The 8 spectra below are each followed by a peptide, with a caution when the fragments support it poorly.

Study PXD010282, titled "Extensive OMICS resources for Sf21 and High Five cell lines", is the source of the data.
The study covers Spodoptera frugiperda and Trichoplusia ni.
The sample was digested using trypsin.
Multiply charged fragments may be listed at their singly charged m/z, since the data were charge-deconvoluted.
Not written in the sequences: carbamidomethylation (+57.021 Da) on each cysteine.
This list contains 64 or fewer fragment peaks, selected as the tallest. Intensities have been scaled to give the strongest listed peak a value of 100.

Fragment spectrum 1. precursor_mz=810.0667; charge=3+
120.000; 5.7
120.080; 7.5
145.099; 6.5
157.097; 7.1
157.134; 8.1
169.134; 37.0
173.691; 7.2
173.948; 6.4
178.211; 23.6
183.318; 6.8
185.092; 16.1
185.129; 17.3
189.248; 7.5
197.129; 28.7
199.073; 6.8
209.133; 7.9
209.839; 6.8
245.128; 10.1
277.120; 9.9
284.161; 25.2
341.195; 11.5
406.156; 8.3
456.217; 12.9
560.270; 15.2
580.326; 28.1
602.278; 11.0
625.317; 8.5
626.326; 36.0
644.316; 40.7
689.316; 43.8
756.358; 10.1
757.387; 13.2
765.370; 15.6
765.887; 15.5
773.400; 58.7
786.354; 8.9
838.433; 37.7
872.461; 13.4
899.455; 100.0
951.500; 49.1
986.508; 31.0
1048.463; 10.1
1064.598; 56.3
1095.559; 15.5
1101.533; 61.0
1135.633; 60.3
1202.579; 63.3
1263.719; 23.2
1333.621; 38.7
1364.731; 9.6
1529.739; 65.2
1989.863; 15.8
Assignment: SPVFEEPLPVMTN[Deamidated]NVFGLDHGK
Conf.: fairly confident, 95%
Molecular formula: C110H166N26O34S; Calculated mass: 2427.1780 Da; Backbone bonds with an ion: 15 of 21; Order not fixed by the main ion series: S1-P2, F4-E5, P9-V10, G17-L18, H20-K22
Fragment assignments:
899.455	b8
1529.739	y14
1202.579	y11
1101.533	y10
773.400	y7
689.316	b6
1333.621	y12
169.134	internal PV-CO
626.326	y6
986.508	y9
197.129	internal PV
284.161	b3
185.092	b2
765.370	y14++
1095.559	b10
560.270	b5
872.461	y8
456.217	y4
341.195	y3
602.278	internal PVFEE
756.358	y7-NH3
277.120	internal FE
786.354	b7
120.080	immonium F
157.097	a2

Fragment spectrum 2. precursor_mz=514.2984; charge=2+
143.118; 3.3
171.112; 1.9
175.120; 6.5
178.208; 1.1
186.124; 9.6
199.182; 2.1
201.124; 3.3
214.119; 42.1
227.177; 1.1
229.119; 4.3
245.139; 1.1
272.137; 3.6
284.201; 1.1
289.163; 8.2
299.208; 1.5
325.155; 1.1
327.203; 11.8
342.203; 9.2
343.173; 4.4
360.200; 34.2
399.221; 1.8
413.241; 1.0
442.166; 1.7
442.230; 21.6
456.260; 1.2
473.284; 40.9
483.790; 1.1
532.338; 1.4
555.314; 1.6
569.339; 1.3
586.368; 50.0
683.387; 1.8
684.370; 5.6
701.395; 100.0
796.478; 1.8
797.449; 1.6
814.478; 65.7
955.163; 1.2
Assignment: [Carbamyl]-GILDLLANR
Conf.: fairly confident, 90%
Molecular formula: C44H78N14O14; Calculated mass: 1026.5822 Da; Backbone bonds with an ion: 7 of 8; Order not fixed by the main ion series: G1-I2
Fragment assignments:
701.395	y6
814.478	y7
586.368	y5
214.119	b2
473.284	y4
360.200	y3
442.230	b4
327.203	b3
186.124	a2
342.203	internal ILD
289.163	y2
175.120	y1
684.370	y6-NH3
343.173	y3-NH3
229.119	internal LD
272.137	y2-NH3
201.124	internal LD-CO
199.182	internal IL-CO
683.387	y6-H2O
797.449	y7-NH3
555.314	b5
299.208	a3
569.339	y5-NH3
456.260	y4-NH3
227.177	internal IL
413.241	internal DLLA

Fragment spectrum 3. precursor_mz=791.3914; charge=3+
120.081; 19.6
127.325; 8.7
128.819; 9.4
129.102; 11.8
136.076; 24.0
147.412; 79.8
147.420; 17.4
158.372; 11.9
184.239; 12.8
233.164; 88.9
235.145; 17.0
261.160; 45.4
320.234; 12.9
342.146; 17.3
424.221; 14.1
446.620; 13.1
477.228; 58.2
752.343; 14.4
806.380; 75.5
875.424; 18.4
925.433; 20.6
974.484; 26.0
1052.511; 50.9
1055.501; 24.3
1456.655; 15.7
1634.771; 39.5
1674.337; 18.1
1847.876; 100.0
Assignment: FIYVVDAGQSTHFVTIDACAR as its M+2 isotope
Conf.: fairly confident, 90%
Molecular formula: C106H160N28O32S; Calculated mass: 2369.1474 Da; Backbone bonds with an ion: 6 of 20; Order not fixed by the main ion series: F1-I2, V5-H12, F13-V14, T15-D17, A18-R21
Fragment assignments:
1847.876	y17
233.164	a2
806.380	y7
477.228	y4
1052.511	y9
261.160	b2
974.484	b18-NH3++
1055.501	y19++
136.076	immonium Y
120.081	immonium F
424.221	b3

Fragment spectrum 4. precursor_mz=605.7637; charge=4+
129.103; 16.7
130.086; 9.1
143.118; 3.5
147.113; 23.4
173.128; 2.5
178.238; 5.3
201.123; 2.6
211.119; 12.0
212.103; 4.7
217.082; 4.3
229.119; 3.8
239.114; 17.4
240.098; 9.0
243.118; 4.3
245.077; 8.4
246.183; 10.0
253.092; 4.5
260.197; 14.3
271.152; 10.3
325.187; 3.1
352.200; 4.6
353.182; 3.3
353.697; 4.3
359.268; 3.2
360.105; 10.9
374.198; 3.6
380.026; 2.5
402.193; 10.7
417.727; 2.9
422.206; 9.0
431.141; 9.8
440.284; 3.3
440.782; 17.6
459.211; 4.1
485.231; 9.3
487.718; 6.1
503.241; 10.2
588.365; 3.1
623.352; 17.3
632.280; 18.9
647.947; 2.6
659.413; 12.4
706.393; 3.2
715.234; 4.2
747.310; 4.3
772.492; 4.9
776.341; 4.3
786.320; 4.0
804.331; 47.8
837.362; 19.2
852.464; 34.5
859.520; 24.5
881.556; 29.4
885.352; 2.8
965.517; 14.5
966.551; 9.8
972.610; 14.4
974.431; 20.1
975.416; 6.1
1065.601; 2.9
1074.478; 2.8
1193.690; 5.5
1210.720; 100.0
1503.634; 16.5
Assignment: RNMTEN[Deamidated]GIDEDAVHDTMDDLK
Conf.: confident, 99%
Molecular formula: C96H154N28O41S2; Calculated mass: 2419.0268 Da; Backbone bonds with an ion: 11 of 20; Order not fixed by the main ion series: R1-N2, D9-V13, D15-D19
Fragment assignments:
804.331	b7
147.113	y1
974.431	y8
837.362	y7
632.280	b5
129.103	y1-H2O
1503.634	y13
260.197	y2
360.105	internal DED
402.193	b3
271.152	b2
503.241	b4
431.141	internal DEDA
485.231	b4-H2O
130.086	y1-NH3
487.718	y8++
243.118	b4-H2O++
776.341	a7
747.310	b6
459.211	b8++
786.320	b7-H2O
374.198	a3

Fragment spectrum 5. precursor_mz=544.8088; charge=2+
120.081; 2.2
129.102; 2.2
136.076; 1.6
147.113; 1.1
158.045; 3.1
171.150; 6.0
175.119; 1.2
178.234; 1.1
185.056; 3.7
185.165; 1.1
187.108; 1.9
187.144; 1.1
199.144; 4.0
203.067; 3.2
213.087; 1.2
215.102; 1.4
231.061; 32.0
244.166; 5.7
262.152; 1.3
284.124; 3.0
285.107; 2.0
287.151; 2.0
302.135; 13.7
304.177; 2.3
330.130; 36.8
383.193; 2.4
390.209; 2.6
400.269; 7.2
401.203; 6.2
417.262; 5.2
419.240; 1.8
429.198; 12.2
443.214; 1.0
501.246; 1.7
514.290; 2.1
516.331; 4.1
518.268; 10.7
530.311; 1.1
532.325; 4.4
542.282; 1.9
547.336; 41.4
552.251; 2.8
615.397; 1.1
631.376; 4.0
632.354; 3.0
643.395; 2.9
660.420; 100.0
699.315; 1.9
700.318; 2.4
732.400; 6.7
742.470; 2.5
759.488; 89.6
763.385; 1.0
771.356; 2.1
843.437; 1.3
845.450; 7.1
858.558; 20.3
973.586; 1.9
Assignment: N[Deamidated]DVVLFRPK
Conf.: confident, 99%
Molecular formula: C50H81N13O14; Calculated mass: 1087.6026 Da; Backbone bonds with an ion: 8 of 8; Order not fixed by the main ion series: none
Fragment assignments:
660.420	y5
759.488	y6
547.336	y4
330.130	b3
231.061	b2
858.558	y7
302.135	a3
429.198	b4
400.269	y3
845.450	b7
401.203	a4
171.150	internal VV-CO
244.166	y2
417.262	internal LFR
516.331	internal VLFR
199.144	internal VV
203.067	a2
643.395	y5-NH3
304.177	internal FR
120.081	immonium F
129.102	y1-H2O
514.290	a5
542.282	b5
973.586	y8
187.108	internal DV-CO
215.102	internal DV
147.113	y1
530.311	y4-NH3

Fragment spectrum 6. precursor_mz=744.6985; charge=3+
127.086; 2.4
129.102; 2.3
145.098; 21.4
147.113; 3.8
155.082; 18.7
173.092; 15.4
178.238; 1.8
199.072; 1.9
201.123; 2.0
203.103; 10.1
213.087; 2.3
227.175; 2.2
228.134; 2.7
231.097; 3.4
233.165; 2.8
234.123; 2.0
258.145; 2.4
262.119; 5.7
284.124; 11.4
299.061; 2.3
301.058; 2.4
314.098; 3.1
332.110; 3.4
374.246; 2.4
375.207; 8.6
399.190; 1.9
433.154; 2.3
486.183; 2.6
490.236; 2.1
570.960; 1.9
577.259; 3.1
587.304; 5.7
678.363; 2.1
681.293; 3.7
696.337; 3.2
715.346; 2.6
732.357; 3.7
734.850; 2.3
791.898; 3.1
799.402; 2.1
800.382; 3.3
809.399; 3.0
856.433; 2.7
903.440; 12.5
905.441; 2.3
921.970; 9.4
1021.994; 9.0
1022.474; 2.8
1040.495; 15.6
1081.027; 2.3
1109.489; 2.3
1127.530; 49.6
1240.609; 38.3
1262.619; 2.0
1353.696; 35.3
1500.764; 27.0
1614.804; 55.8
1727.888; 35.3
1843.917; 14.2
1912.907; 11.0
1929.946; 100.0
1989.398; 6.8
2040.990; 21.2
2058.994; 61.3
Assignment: ATESDINFLLSHCRPDVEK as its M+1 isotope
Conf.: confident, 99%
Molecular formula: C95H151N27O33S; Calculated mass: 2230.0688 Da; Backbone bonds with an ion: 13 of 18; Order not fixed by the main ion series: A1-T2, C13-R14, P15-E18
Fragment assignments:
1929.946	y16
2058.994	y17
1614.804	y13
1127.530	y9
1240.609	y10
1353.696	y11
1727.888	y14
1500.764	y12
145.098	a2
2040.990	y17-H2O
155.082	b2-H2O
1040.495	y8
173.092	b2
903.440	y7
284.124	b3-H2O
1912.907	y16-NH3
203.103	internal TE-CO
921.970	y15++
262.119	internal NF
587.304	y5
147.113	y1
332.110	internal ESD
231.097	internal TE
314.098	internal ESD-H2O
1022.474	y8-H2O
228.134	internal IN
486.183	b5-H2O
258.145	y2-H2O
374.246	internal FLL
129.102	y1-H2O
213.087	internal PD
433.154	internal TESD
227.175	internal LL
201.123	internal LS
234.123	internal NF-CO

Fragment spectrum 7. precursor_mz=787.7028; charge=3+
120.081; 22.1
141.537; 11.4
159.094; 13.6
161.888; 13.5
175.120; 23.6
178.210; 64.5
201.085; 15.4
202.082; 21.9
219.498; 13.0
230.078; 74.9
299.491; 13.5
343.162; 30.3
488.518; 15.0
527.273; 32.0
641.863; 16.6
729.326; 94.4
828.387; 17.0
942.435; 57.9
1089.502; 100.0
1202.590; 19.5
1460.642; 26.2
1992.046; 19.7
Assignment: NDLTDVSGVEELFNVSN[Deamidated]QSHR
Conf.: fairly confident, 85%
Molecular formula: C98H153N29O39; Calculated mass: 2360.0880 Da; Backbone bonds with an ion: 9 of 20; Order not fixed by the main ion series: N1-D2, T4-E11, S16-N17, Q18-H20
Fragment assignments:
1089.502	y9
729.326	y6
230.078	b2
942.435	y8
527.273	y4
343.162	b3
175.120	y1
120.081	immonium F
202.082	a2
1202.590	y10
828.387	y7

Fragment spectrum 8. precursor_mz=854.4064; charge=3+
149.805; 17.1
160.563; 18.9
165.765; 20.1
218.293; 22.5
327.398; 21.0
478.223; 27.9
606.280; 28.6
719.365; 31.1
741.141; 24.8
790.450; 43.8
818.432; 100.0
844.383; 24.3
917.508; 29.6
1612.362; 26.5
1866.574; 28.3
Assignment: QPGSNQSLPSNNSNM[Oxidation]AVVLQSTDR as its M+1 isotope
Conf.: doubtful, 35%
Other candidates: QP[Oxidation]GSNQSLPSNNSNMAVVLQSTDR as its M+1 isotope, doubtful, 20%
Too few site-determining ions to place the modification firmly.
Fragment assignments for the leading candidate:
818.432	y7
719.365	y6
917.508	y8
606.280	y5
478.223	y4